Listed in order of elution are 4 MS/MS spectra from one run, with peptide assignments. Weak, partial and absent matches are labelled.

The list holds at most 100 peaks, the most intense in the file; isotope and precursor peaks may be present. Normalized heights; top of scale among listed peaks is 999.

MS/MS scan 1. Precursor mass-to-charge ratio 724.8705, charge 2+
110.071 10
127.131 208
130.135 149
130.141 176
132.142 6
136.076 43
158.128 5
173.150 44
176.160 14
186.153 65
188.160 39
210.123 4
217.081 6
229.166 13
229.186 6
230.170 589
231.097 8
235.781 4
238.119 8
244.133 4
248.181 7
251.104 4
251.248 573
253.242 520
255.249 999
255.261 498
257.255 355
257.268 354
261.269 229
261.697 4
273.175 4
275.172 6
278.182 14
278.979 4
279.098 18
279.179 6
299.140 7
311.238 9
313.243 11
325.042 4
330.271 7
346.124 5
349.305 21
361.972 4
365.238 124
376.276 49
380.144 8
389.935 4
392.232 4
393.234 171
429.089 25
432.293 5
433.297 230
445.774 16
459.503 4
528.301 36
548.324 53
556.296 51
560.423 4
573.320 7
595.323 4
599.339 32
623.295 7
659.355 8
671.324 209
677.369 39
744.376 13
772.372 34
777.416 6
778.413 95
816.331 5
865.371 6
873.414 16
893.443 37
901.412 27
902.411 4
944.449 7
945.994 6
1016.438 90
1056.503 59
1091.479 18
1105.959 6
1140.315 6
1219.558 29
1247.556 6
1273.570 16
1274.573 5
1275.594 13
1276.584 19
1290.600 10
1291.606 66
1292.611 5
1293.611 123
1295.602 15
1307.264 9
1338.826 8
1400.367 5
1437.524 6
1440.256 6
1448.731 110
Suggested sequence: (tmt)-YSEYELIM(ox)R [30%]
Peak annotations:
tag reporter	127.13
tag reporter	130.14
tag reporter	130.14
Y immonium	136.08
tag ion	230.17
a1	365.24
b1	393.23
y4	548.32
y5-H2O	659.36
y5	677.37
a4	744.38
b4	772.37
a5	873.41
b5	901.41
b5 isotope	902.41
y8	1056.50
parent	1448.73

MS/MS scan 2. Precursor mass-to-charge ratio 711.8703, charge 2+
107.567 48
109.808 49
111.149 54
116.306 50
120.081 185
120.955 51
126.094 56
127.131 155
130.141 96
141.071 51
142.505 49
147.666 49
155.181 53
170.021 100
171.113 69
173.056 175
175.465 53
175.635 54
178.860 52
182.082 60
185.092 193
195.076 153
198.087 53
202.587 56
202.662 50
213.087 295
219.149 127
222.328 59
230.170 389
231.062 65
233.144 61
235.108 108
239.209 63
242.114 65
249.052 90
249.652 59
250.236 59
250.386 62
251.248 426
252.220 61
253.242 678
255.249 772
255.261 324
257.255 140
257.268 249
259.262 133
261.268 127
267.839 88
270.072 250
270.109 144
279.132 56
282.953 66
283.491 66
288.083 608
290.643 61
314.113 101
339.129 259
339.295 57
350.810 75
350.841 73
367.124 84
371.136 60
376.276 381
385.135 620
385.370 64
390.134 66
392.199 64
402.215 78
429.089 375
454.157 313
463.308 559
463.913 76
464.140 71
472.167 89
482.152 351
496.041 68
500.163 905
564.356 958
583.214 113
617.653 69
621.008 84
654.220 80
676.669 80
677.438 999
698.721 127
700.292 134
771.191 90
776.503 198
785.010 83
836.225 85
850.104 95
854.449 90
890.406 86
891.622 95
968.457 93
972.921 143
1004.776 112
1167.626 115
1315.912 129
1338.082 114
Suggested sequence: unknown

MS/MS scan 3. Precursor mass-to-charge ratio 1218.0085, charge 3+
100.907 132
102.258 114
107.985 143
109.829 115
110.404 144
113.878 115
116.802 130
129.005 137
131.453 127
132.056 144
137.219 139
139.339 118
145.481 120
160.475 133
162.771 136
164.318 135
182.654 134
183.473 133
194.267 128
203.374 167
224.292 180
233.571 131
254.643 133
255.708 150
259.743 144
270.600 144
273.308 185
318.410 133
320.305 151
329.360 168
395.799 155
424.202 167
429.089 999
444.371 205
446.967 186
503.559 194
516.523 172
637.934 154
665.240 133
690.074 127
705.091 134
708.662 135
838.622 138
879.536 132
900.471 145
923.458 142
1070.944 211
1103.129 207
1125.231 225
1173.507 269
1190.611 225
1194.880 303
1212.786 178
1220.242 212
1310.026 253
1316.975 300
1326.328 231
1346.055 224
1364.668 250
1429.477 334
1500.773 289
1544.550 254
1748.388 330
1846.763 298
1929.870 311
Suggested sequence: (ac)-YLWFIYC(cam)SIIVVLSPARFVIC(cam)K(tmt)EM(ox)K(tmt) [60%] or (tmt)-K(tmt)PIHLSFDIDAIDPSVAPATGTPVVGGLSYR [10%]
Peak annotations for the first candidate:
b11	1500.77

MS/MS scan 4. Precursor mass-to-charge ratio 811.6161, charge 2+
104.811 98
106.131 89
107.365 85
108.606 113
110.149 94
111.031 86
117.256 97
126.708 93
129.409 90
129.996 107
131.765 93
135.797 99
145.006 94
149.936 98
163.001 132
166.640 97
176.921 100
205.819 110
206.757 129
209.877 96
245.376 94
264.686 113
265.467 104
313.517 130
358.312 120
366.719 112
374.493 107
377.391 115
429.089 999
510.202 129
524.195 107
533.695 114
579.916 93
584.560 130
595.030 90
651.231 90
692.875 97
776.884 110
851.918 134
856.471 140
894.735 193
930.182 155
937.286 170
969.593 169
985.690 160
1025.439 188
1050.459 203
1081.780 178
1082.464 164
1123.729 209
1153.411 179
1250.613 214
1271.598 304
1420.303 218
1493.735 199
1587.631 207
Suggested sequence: no peptide assigned

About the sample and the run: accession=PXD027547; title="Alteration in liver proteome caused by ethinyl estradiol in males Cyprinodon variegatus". Species: Cyprinodon variegatus. Liver proteins extracted in urea/thiourea/CHAPS by sonication, acetone precipitated, trypsin digested, TMT10-plex labelled, pooled, high-pH reversed-phase fractionated into 8 fractions; nanoLC (EASY-nLC) ESI-MS/MS on LTQ Orbitrap Elite. Conditions of this sample: run type: fraction series; material: liver; sex: male; TMT mix: 5 ethinyl estradiol 100 ng/L pools and 5 solvent control (DMSO) pools; time: 7 days exposure. The proteins were cleaved with trypsin. The peptides were measured on LTQ Orbitrap Elite.